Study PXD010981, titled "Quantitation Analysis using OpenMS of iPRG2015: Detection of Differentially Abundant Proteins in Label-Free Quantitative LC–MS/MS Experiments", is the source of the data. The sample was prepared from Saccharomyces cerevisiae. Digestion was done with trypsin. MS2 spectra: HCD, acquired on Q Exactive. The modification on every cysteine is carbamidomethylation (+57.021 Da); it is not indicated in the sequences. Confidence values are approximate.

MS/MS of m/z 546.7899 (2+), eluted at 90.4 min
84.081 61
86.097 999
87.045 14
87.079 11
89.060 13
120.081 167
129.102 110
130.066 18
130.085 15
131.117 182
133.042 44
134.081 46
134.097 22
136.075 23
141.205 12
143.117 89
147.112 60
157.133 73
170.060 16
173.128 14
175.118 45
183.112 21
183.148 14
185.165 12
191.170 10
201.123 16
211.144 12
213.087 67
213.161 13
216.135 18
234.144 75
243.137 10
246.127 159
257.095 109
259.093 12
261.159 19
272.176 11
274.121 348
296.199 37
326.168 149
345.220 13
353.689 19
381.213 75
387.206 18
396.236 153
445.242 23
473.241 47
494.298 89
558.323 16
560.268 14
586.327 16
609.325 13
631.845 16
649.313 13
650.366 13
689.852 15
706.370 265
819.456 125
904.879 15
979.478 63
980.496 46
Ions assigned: 147.11 = y1 +K, 234.14 = y2 +S, 381.21 = y3 +F, 494.30 = y4 +L, 609.33 = y5 +D, 706.37 = y6 +P, 353.69 = y6^2, 819.46 = y7 +L, 979.48 = y8 +C, 274.12 = b2 +IC, 387.21 = b3 +L, 129.10 = y1-H2O, 130.09 = y1-NH3, 216.14 = y2-H2O, 246.13 = a2, 183.15 = int LP-CO, 211.14 = int LP, 213.09 = int PD, 261.16 = int LF, 326.17 = int LPD, 473.24 = int PDLF, 560.27 = int PDLFS, 84.08 = imm K-NH3, 86.10 = imm L/I, 120.08 = imm F, 133.04 = imm C(cam)
Peptide call: ICLPDLFSK [99%]
PTMs: only the fixed ones | Calculated mass: 1091.5685 Da | Precursor mass error: -3.0 ppm | Matched intensity: 72% | Bond coverage: 8 of 8 | Protein match: GTPase-activating protein GYP6 (GYP6, P32806) | Organism: Saccharomyces cerevisiae